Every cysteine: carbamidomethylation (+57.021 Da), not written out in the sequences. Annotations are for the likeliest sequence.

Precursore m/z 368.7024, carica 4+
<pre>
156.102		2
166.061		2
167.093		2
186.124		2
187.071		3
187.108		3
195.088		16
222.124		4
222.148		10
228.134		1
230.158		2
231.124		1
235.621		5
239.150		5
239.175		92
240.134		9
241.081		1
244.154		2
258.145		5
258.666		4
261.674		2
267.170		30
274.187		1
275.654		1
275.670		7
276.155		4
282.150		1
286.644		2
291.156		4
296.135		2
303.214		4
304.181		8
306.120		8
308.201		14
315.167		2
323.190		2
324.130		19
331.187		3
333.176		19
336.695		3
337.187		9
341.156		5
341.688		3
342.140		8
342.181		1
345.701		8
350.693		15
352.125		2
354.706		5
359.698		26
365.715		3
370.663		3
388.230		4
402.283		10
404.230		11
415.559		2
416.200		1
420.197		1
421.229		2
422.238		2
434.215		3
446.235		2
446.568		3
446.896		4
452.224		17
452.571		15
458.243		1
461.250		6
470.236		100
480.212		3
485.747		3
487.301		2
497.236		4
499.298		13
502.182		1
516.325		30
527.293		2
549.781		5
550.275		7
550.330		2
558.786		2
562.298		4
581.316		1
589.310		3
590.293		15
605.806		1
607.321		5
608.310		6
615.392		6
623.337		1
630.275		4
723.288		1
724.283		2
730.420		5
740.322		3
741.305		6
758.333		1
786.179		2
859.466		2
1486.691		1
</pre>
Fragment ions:
516.325,y4
308.201,y5^2
499.298,y4-NH3
402.283,y3
550.275,y9-NH3^2
615.392,y5
549.781,y9-H2O^2
730.420,y6
258.666,y4^2
303.214,y2
365.715,y6^2
485.747,y8-H2O^2
558.786,y9^2
415.559,y10^3
859.466,y7
421.229,y7-H2O^2
228.134,b2
420.197,b7-H2O^2
458.243,y11^3
Possible sequences:
#1 VQKQEEDVNVRK (confidence 99%)
Mods: none
Theoretical neutral mass: 1470.7791 Da
Cleavages seen: 9 of 11
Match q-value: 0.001
Protein match: Nibrin (NBN, O60934)
Residues: 580-591
Stretches of unproven order: Q4-E5, R11-K12

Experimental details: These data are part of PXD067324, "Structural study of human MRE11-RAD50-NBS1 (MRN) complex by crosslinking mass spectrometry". The sample derives from Homo sapiens. Experimental condition: material: purified recombinant MRN complex with ATM and DNA; strain: Expi293F (expression host); treatment: BS3 crosslinking with 80 bp dsDNA, ATP and ATM; extract: in-gel trypsin digest. Peptides were generated by digestion with trypsin. Spectra were acquired on Orbitrap Exploris 480. Fragments with a clear isotope pattern were recalculated as singly charged ions.